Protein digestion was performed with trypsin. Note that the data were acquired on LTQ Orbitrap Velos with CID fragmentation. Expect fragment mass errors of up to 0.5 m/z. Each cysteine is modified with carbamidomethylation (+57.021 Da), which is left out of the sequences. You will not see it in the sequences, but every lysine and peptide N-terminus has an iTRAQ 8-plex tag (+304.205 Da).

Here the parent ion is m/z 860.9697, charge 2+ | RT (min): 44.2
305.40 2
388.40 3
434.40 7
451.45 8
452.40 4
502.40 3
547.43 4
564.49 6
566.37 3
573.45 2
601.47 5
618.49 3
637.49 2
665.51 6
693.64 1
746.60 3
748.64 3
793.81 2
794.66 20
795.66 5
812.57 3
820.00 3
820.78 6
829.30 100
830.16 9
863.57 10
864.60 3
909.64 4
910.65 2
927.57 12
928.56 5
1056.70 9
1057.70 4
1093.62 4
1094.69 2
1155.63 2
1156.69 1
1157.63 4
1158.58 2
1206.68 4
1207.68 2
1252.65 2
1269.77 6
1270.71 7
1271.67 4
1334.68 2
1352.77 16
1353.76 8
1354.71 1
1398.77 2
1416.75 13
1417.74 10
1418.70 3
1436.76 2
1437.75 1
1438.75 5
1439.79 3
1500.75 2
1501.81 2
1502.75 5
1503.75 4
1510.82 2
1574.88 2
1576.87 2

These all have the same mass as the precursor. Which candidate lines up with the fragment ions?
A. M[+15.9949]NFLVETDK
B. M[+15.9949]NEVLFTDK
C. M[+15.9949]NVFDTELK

The peptide is M[+15.9949]NVFDTELK (C). Count the b and y ions that match: 6 for A, 8 for B and 15 for C.

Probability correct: 0.99
Peaks accounted for: 794.66 y4, 927.57 b5, 1056.70 y6, 451.45 y1, 434.40 y1-NH3, 1270.71 b8, 564.49 y2, 665.51 b3, 1269.77 y8, 795.66 y4 13C, 928.56 b5 13C, 1157.63 b7, 547.43 y2-NH3, 1057.70 y6 13C, 1271.67 b8 13C, 812.57 b4, 566.37 b2, 1155.63 y7, 1158.58 b7 13C, 637.49 a3, 1156.69 y7 13C, 693.64 y3